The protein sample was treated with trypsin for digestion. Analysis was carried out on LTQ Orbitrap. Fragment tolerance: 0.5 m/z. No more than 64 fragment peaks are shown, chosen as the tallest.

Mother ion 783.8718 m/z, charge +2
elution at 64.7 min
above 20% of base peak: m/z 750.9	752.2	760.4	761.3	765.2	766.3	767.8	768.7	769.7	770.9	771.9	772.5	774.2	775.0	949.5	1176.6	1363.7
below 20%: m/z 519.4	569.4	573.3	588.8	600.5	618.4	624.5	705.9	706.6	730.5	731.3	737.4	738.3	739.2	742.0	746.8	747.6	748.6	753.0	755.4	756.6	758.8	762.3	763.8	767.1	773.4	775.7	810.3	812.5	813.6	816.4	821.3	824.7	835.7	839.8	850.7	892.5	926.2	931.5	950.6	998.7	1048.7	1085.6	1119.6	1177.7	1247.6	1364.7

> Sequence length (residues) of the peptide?
Peptide length = 15 residues.

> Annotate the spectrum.
b6 519.4
y5 569.4
b7-H2O 600.5
b7 618.4
y12++ 624.5
y13++ 705.9
y6-H2O 737.4
y6-H2O isotope 738.3
y6 755.4
b9 812.5
b9 isotope 813.6
y7 892.5
y8-H2O 931.5
y8 949.5
y8 isotope 950.6
b10 998.7
y9 1048.7
b11 1085.6
y10 1119.6
y11 1176.6
y11 isotope 1177.7
y12 1247.6
b13 1363.7
b13 isotope 1364.7

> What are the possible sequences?
GVYAGAVGHWSYDGK
Confidence: 0.99

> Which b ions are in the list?
b6, b7, b9, b10, b11 and b13.

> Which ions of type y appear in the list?
y5, y6, y7, y8, y9, y10, y11, y12 and y13.